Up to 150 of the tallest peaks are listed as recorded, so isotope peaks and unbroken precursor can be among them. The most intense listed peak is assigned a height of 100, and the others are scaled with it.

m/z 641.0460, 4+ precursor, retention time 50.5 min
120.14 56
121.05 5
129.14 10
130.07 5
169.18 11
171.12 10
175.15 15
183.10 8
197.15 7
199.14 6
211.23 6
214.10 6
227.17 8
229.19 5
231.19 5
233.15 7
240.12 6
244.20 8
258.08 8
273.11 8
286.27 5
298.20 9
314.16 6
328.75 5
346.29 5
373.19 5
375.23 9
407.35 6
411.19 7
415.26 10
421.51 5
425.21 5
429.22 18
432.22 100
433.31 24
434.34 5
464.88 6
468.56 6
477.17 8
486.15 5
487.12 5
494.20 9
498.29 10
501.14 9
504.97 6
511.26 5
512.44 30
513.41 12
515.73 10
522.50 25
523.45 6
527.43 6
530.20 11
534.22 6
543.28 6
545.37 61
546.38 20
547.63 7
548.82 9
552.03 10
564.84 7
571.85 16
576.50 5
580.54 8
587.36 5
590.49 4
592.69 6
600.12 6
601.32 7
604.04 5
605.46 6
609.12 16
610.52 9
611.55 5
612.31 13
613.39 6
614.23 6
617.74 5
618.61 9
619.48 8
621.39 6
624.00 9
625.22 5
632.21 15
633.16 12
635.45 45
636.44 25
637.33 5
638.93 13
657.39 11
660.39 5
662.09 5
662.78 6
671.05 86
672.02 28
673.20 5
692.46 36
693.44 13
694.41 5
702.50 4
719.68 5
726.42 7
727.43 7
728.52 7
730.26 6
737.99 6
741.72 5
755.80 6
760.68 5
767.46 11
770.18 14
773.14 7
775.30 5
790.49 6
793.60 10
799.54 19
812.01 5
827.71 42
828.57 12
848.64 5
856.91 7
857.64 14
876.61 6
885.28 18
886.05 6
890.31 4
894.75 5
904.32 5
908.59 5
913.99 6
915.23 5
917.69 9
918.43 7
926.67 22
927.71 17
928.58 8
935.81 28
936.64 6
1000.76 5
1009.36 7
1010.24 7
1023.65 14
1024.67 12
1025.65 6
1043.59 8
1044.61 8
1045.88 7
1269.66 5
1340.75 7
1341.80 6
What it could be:
#1 M[Oxidation]PKPFSHSDPEAPTDDTFLGAER, 0.99
Elemental formula: C111H165N29O39S
Monoisotopic mass: 2560.1540 Da
Precursor mass error: +0.3 ppm
Matched intensity: 40%
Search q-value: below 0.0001
Taxon: Toxoplasma gondii
Measured neutral mass: 2560.155 Da
Identified fragments:
120.14 imm(F)
175.15 y1
227.17 b2-H2O
373.19 b3
375.23 y3
415.26 y4-NH3
432.22 y4
433.31 y4 isotope
512.44 y9²⁺
522.50 b9²⁺
545.37 y5
546.38 y5 isotope
635.45 b11²⁺
671.05 b12²⁺
692.46 y6
693.44 y6 isotope
770.18 b14²⁺
793.60 y7
827.71 b15²⁺
908.59 y8
926.67 b17-H2O²⁺
1023.65 y9
1043.59 b9
1269.66 b11

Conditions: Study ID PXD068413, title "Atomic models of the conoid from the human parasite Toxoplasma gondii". Species: Toxoplasma gondii. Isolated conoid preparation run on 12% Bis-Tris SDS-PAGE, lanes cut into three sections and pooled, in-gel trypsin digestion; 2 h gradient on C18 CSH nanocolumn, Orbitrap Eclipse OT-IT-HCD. Protein digestion was performed with trypsin. The instrument was Orbitrap Eclipse. The fragment scans are low resolution (about ±0.5 m/z).